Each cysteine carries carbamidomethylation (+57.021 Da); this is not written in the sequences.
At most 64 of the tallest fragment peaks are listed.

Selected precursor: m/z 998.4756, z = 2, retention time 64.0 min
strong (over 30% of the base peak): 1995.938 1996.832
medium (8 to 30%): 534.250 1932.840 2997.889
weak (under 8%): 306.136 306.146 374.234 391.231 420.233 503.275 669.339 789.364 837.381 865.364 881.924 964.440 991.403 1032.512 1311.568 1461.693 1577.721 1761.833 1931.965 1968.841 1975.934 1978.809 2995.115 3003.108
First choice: YAAIDPSM(ox)VSAEELEVQK (prob. 0.90)
Modifications: oxidation on M8
Calculated mass: 1994.9507 Da
Bonds covered: 8 of 17
From protein: Maspardin (SPG21, Q8MJJ1)
Position in protein: 281-298
Peaks accounted for:
306.15  b3
374.23  y3
503.28  y4
534.25  b5
789.36  y14²⁺
837.38  y15-NH3²⁺
865.36  b8
964.44  b9
1032.51  y9
1577.72  y14
1761.83  y16
1995.94  precursor

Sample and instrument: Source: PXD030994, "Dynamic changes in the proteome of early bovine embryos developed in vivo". This sample is of Bos taurus origin. The study follows proteome changes across preimplantation development of bovine embryos produced in vivo in superovulated, inseminated donor cows. Pools of embryos at successive stages (8-12 cell, morula, compact morula, blastocyst in these runs) were compared by label-free spectral counting, with pairwise comparisons between consecutive stages. Recorded for this sample: strain: Holstein (donor dams); material: pooled embryos; setting: developed in vivo; time: 8-12 cell stage. Peptides were generated by digestion with trypsin. Instrument used: timsTOF Pro.